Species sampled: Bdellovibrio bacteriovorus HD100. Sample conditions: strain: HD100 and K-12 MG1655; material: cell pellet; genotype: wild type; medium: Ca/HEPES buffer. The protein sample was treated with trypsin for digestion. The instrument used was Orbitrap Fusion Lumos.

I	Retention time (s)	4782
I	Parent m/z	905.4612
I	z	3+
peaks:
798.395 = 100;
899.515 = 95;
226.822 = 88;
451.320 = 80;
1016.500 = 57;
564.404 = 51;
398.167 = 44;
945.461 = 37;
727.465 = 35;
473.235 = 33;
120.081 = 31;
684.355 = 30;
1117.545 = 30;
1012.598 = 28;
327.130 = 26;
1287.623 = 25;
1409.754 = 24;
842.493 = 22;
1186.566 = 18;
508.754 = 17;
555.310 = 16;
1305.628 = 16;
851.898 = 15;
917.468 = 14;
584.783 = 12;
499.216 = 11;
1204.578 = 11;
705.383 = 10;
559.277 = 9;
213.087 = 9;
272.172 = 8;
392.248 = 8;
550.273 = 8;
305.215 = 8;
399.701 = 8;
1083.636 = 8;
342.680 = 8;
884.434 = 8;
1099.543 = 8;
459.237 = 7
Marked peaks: y1 = 451.320; y2 = 564.404; y3 = 727.465; y4 = 842.493; y5 = 899.515; y6 = 1012.598; y7 = 1083.636; y10 = 1409.754; y10^2 = 705.383; b1 = 392.248; b2 = 555.310; b3 = 684.355; b4 = 798.395; b5 = 945.461; b6 = 1016.500; b7 = 1117.545; b8 = 1204.578; b9 = 1305.628; b7-18 = 1099.543; b8-18 = 1186.566; b9-18 = 1287.623; a5 = 917.468; internal PD = 213.087; internal PDN = 327.130; internal PDNA = 398.167; immonium F = 120.081; cleaved tag = 305.215
Proposed sequence: [+304.2071]-SYENFATSTPDNAIGDYLK[+304.2071] (99%)
Modifications: a TMTpro tag on the N-terminus and a TMTpro tag on K19; Monoisotopic mass: 2713.3732 Da; Error: -4.2 ppm; Intensity explained: 78%; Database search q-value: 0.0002; Species: Bdellovibrio bacteriovorus; Observed mass: 2713.362 Da